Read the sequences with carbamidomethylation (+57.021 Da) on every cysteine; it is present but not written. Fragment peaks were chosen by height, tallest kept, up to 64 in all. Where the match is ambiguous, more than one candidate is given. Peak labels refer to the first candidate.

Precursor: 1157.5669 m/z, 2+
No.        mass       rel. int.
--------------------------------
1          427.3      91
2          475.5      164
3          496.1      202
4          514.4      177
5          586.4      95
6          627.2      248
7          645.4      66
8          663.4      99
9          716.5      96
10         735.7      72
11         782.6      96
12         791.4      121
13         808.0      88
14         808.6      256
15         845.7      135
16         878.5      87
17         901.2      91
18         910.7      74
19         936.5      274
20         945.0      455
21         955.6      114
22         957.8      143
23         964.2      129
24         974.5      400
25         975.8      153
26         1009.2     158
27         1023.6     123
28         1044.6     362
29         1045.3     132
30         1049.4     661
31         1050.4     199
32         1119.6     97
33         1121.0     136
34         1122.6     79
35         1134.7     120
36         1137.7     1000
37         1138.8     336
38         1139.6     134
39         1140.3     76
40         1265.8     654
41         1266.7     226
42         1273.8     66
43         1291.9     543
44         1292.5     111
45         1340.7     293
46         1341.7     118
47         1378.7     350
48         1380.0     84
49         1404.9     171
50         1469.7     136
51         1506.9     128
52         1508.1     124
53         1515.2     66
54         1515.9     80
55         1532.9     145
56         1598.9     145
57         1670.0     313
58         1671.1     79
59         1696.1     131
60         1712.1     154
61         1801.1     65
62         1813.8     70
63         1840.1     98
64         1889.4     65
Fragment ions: 475.5 (y5) | 716.5 (y7 +LQ) | 845.7 (y8 +E) | 974.5 (y9 +E) | 1137.7 (y10 +Y) | 1265.8 (y11 +K) | 1378.7 (y12 +I) | 1506.9 (y13 +Q) | 1670.0 (y14 +Y) | 1801.1 (y15 +M) | 901.2 (y15 2+) | 945.0 (y16 2+ +S) | 1009.2 (y17 2+ +E) | 1044.6 (y18 2+ +A) | 427.3 (b4) | 514.4 (b5 +S) | 645.4 (b6 +M) | 808.6 (b7 +Y) | 936.5 (b8 +Q) | 1049.4 (b9 +I) | 1340.7 (b11 +KY) | 1469.7 (b12 +E) | 735.7 (b12 2+) | 1598.9 (b13 +E) | 1712.1 (b14 +L) | 1840.1 (b15 +Q) | 964.2 (b16 2+ +S) | 586.4 (y6-NH3) | 1119.6 (y10-H2O) | 496.1 (b5-H2O) | 627.2 (b6-H2O) | 1050.4 (b9 isotope) | 1138.8 (y10 isotope) | 1266.7 (y11 isotope) | 1341.7 (b11 isotope) | 1671.1 (y14 isotope)
Sequence: [Delta:H(2)C(2)]-AEAESMYQIKYEELQSLAGK
Probability correct: 85%
Other candidates: none found
Mods: an acetaldehyde adduct on the N-terminus | Calculated monoisotopic mass: 2313.1199 Da | Precursor mass error: -0.3 ppm | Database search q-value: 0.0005 | Species: Homo sapiens | Neutral mass: 2313.119 Da

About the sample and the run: The analysed material came from Homo sapiens. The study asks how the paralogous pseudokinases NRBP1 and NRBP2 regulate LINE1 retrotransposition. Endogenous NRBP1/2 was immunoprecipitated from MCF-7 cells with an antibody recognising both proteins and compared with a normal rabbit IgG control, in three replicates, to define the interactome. Enzyme used for proteolysis: trypsin. MS2 resolution: low (0.5 m/z tolerance).